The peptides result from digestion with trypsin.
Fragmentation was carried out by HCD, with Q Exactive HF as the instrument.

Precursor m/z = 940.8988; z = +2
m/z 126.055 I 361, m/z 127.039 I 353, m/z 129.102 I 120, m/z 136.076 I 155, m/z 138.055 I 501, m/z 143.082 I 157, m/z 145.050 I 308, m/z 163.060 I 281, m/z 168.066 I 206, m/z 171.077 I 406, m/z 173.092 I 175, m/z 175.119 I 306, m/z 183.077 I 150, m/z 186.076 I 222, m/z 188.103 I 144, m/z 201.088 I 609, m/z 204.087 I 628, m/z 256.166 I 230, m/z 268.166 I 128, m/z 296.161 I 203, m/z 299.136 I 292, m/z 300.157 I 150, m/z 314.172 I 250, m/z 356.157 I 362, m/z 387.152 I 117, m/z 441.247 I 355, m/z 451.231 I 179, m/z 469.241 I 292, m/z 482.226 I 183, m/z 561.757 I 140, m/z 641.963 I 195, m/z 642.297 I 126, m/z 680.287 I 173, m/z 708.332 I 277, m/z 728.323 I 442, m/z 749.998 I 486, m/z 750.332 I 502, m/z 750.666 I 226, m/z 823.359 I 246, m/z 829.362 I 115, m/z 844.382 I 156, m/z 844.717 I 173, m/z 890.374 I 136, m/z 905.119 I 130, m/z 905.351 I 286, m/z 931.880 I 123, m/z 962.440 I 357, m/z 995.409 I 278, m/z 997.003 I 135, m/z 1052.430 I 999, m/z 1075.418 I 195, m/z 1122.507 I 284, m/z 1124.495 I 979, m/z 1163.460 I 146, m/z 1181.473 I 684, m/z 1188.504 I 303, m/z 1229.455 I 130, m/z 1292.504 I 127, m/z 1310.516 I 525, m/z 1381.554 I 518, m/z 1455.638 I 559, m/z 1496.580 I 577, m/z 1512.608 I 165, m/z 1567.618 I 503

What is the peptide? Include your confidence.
{"EAIADAEEGGDDQEFER": 0.99}

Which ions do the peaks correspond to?
173.09 a2 | 175.12 y1 | 183.08 b2-H2O | 201.09 b2 | 256.17 internal-AIA | 296.16 b3-H2O | 300.16 internal-IAD | 314.17 b3 | 387.15 internal-ADAE | 451.23 y3 | 482.23 b5-H2O | 708.33 y5 | 823.36 y6 | 829.36 b8 | 995.41 y8 | 1052.43 y9 | 1163.46 y10-H2O | 1181.47 y10 | 1292.50 y11-H2O | 1310.52 y11 | 1381.55 y12 | 1496.58 y13 | 1567.62 y14

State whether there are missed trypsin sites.
No missed cleavages.

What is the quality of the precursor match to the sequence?
That is an error of +6.5 ppm, since the calculated m/z is 940.8927.

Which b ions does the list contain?
b2, b3 and b8.